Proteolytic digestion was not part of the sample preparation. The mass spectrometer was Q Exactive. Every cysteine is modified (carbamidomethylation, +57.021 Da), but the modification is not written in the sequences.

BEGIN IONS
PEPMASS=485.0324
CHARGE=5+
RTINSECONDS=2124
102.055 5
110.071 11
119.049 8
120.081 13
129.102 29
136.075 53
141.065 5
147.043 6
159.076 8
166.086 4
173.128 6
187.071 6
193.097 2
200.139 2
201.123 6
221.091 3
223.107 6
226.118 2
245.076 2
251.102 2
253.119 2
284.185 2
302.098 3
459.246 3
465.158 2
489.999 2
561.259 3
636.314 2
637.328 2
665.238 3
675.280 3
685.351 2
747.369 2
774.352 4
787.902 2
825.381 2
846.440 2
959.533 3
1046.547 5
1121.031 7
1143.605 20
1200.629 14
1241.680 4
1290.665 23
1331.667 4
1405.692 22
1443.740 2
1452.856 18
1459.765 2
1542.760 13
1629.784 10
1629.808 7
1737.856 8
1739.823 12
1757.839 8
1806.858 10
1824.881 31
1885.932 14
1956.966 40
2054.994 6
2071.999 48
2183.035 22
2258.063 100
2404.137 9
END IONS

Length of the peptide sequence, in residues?
20 residues long.

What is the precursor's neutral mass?
First m/z − 1.00728, then × 5: 2420.126 Da.

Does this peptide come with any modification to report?
No, nothing to report.

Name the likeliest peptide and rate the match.
YGEDAKQSHDYGRIINDRHF, probability 0.99

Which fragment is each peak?
102.055 is imm E, 110.071 is imm H, 120.081 is imm F, 136.075 is imm Y, 159.076 is internal GE-CO, 166.086 is y1, 187.071 is internal GE, 193.097 is a2, 200.139 is internal AK, 221.091 is b2, 245.076 is internal ED, 302.098 is internal GED, 459.246 is y3, 465.158 is b4, 637.328 is y10-NH3++, 1121.031 is y19-NH3++, 1290.665 is y10, 1405.692 is y11, 1542.760 is y12, 1629.784 is y13, 1739.823 is y14-H2O, 1757.839 is y14, 1885.932 is y15, 1956.966 is y16, 2071.999 is y17, 2183.035 is y18-H2O, 2258.063 is y19

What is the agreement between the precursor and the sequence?
theoretical_mz=485.0324; error=-0.1 ppm.

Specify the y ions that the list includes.
y1, y3, y10, y11, y12, y13, y14, y15, y16, y17 and y19.

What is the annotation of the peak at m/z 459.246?
For m/z 459.246, the assignment is y3: the last 3 residues (RHF), charge 1+.